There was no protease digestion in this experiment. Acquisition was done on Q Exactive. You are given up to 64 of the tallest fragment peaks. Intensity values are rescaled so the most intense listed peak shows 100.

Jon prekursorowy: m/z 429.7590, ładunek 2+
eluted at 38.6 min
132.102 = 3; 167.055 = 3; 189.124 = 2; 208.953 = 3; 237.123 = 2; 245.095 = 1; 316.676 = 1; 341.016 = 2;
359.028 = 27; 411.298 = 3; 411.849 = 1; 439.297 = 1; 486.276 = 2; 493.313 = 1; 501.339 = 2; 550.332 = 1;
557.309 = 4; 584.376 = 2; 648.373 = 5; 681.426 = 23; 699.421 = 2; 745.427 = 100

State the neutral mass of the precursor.
Result 857.503 Da; calc: (m/z − 1.00728) × 2.

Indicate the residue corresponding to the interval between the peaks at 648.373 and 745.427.
Gap: 97.054 | Match: proline (P) | Residue mass: 97.053

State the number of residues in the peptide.
Length: 8 residues.

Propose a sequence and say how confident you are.
IPM[Oxidation]KLAGL [0.99]

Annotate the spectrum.
132.10 → y1
189.12 → y2
245.10 → int(PM[Oxidation])
486.28 → b4
501.34 → y5
557.31 → int(PM[Oxidation]KLA)
584.38 → y6-CH4SO
648.37 → y6
681.43 → y7-CH4SO
745.43 → y7

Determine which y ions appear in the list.
y1, y2, y5, y6 and y7.

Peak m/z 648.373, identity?
m/z 648.373: y6, the last 6 residues (MKLAGL), charge 1+.

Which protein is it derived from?
SWI/SNF-related matrix-associated actin-dependent regulator of chromatin subfamily D member 2 (SMARCD2, Q92925), residues 373 to 380.

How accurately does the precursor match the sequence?
Since the calculated m/z is 429.7595, the error works out to -1.2 ppm.